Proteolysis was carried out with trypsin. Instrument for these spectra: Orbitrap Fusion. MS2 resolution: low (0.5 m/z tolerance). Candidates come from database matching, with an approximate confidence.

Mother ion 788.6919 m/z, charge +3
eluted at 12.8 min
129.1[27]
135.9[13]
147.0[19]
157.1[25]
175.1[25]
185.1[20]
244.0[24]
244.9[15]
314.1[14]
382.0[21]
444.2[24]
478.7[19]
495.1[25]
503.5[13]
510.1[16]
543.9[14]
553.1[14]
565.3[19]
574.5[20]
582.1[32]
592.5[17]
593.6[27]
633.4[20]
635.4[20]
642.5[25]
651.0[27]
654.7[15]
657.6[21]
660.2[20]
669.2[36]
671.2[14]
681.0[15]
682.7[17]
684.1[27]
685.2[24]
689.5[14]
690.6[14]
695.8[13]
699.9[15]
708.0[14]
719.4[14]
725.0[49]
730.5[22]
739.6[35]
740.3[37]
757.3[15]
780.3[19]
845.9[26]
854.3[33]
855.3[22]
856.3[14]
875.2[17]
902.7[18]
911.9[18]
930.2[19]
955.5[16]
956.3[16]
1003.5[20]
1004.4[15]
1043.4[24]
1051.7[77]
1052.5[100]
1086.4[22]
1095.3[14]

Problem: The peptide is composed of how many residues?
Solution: It has 23 residues.

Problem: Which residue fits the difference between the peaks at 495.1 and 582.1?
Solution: With a residue mass of 87.0, serine (S) matches the gap of 87.0.

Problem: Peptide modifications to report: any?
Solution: No reportable modification.

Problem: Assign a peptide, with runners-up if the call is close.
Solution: SSSPFYRPEPSSSTNASSSSSSK, 99%

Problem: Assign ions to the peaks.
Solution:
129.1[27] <y1-H2O>
135.9[13] <immonium Y>
147.0[19] <y1>
157.1[25] <?>
175.1[25] <b2>
185.1[20] <?>
244.0[24] <b3-H2O>
244.9[15] <?>
314.1[14] <?>
382.0[21] <?>
444.2[24] <?>
478.7[19] <?>
495.1[25] <y5>
503.5[13] <?>
510.1[16] <?>
543.9[14] <?>
553.1[14] <?>
565.3[19] <y12++>
574.5[20] <?>
582.1[32] <y6>
592.5[17] <?>
593.6[27] <?>
633.4[20] <?>
635.4[20] <?>
642.5[25] <?>
651.0[27] <?>
654.7[15] <?>
657.6[21] <y14++>
660.2[20] <?>
669.2[36] <y7 or b6>
671.2[14] <?>
681.0[15] <?>
682.7[17] <?>
684.1[27] <?>
685.2[24] <?>
689.5[14] <?>
690.6[14] <?>
695.8[13] <?>
699.9[15] <?>
708.0[14] <?>
719.4[14] <?>
725.0[49] <?>
730.5[22] <?>
739.6[35] <?>
740.3[37] <y8>
757.3[15] <?>
780.3[19] <?>
845.9[26] <?>
854.3[33] <y9>
855.3[22] <y9 13C>
856.3[14] <?>
875.2[17] <?>
902.7[18] <?>
911.9[18] <?>
930.2[19] <y18++>
955.5[16] <y10>
956.3[16] <?>
1003.5[20] <y19++>
1004.4[15] <?>
1043.4[24] <?>
1051.7[77] <y20++ or b9>
1052.5[100] <?>
1086.4[22] <?>
1095.3[14] <y21++>

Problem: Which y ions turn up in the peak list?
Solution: y1, y5, y6, y8, y9, y10, y12, y14, y18, y19 and y21.

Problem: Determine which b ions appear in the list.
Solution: b2.

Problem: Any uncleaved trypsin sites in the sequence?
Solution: Zero.